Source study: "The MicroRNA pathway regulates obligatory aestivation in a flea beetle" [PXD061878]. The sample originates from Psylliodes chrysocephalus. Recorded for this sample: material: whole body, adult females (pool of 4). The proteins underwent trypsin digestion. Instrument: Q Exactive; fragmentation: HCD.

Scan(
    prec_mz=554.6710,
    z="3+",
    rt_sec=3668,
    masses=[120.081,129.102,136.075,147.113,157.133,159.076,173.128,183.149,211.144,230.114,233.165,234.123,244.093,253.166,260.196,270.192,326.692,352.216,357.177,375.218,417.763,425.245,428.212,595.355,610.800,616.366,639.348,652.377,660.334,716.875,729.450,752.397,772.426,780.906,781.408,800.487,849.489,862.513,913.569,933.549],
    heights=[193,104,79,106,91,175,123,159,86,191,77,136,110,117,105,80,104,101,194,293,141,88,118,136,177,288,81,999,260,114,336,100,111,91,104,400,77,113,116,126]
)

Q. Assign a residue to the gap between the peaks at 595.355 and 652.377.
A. The two peaks differ by 57.022; this matches glycine (G), residue mass 57.021.

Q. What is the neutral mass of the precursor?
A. The neutral mass is 1660.991 Da, from (m/z − 1.00728) × 3.

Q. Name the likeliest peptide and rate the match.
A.
* IRPLDGPLAINEILK 0.99

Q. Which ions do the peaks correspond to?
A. 147.113 = y1 | 260.196 = y2 | 616.366 = y5 | 729.450 = y6 | 800.487 = y7 | 913.569 = y8 | 270.192 = b2 | 595.355 = b5 | 652.377 = b6 | 326.692 = b6(2+) | 375.218 = b7(2+) | 862.513 = b8 | 933.549 = b9 | 129.102 = y1-H2O | 253.166 = b2-NH3 | 183.149 = internal-PL-CO | 211.144 = internal-PL | 244.093 = internal-NE | 357.177 = internal-INE | 428.212 = internal-AINE

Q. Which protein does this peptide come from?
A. Strictosidine synthase conserved region domain-containing protein (PSYICH_LOCUS11366, A0A9P0D256), residues 42 to 56.

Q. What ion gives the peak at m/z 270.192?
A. The ion at m/z 270.192 is b2, corresponding to the first 2 residues (IR), charge 1+.

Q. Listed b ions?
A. b2, b5, b6, b7, b8 and b9.